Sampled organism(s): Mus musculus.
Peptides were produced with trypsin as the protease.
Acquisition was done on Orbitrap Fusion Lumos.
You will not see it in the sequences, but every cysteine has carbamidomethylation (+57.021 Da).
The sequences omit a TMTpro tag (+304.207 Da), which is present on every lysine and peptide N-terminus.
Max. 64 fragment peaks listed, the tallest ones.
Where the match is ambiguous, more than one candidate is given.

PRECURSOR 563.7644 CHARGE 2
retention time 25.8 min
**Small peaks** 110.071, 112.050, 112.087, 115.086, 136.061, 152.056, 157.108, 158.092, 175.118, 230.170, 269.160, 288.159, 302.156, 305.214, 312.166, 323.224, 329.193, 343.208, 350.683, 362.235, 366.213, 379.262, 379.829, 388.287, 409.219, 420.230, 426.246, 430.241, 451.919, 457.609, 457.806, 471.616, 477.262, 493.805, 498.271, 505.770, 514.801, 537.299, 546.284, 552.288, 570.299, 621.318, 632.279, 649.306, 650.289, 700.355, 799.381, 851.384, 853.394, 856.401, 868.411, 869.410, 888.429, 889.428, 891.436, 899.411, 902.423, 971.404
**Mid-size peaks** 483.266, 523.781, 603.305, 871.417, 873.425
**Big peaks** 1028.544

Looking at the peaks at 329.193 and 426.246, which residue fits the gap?
The two peaks differ by 97.053; this matches proline (P), residue mass 97.053.

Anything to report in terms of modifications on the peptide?
Yes: phosphorylation on S3.

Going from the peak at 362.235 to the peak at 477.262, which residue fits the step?
The peaks are 115.027 apart, matching aspartate (D) with residue mass 115.027.

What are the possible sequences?
GDS[Phospho]GPPGR
Match probability: 99%

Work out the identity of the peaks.
imm(R-NH3)	112.087
y1-H2O	157.108
y1-NH3	158.092
y1	175.118
whole tag	305.214
y3-NH3	312.166
y3	329.193
b1	362.235
y4-NH3	409.219
y4	426.246
b2	477.262
y5	483.266
b3-H3PO4	546.284
y6-H3PO4	552.288
b4-H3PO4	603.305
b5-H3PO4	700.355